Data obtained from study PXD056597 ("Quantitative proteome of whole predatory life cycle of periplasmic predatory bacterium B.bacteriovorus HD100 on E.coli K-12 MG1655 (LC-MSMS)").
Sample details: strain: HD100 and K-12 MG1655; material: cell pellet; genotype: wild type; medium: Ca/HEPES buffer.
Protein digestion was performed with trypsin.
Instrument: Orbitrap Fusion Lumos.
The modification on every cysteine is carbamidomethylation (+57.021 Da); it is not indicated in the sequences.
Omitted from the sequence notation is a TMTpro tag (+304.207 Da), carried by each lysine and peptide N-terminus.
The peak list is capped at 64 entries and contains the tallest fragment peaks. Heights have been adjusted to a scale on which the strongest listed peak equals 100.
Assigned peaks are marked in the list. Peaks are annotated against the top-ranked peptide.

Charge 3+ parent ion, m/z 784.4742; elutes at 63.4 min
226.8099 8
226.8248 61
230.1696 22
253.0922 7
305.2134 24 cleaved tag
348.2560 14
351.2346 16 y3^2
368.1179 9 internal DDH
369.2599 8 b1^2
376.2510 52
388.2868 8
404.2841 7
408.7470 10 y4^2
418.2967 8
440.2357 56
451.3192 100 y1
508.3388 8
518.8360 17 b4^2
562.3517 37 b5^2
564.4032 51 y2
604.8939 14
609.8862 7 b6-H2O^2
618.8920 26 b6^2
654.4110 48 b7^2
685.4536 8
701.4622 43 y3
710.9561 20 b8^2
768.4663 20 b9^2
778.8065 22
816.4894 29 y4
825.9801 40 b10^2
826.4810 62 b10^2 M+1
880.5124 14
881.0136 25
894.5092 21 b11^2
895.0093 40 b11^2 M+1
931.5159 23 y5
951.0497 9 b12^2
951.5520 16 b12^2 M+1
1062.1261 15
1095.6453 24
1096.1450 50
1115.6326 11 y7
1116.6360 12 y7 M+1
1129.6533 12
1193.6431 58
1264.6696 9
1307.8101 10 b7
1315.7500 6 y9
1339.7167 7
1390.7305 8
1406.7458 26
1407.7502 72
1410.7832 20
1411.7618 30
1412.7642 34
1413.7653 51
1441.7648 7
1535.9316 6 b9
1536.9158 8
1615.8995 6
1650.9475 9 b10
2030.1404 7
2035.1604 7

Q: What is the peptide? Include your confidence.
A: KLGESIAIDDHIK
Estimated probability: 0.99
Not ruled out: none close

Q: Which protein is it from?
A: Translational regulator CsrA (csrA, A0A1Z3NBQ1), residues 7 to 19.

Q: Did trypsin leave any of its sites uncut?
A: 1 missed: after K1.

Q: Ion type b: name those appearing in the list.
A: b1, b4, b5, b6, b7, b8, b9, b10, b11 and b12.